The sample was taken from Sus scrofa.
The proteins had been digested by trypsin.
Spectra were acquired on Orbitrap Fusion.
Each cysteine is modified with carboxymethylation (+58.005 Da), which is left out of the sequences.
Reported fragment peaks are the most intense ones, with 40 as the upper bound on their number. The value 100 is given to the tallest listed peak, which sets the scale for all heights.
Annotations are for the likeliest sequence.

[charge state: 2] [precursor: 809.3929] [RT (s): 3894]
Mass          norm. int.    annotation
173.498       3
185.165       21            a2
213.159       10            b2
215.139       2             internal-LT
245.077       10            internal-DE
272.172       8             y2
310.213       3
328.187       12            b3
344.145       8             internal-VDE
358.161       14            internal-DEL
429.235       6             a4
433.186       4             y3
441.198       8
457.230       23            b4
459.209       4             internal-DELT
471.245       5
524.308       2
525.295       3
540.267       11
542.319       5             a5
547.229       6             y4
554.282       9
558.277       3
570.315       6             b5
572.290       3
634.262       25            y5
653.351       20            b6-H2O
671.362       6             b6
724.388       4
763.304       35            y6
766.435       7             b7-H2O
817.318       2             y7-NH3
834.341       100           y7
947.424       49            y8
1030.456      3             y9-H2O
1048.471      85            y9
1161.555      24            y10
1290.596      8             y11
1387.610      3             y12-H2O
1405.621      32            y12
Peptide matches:
* IVDELTIAESNCPR 99%
Modified residues: only the fixed ones
Molecular formula: C67H112N18O26S
Monoisotopic mass: 1616.7716 Da
Mass error: -0.2 ppm
Bond coverage: 11 of 13
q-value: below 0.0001
Measured neutral mass: 1616.771 Da
Residues the ladder does not order: I1-V2, P13-R14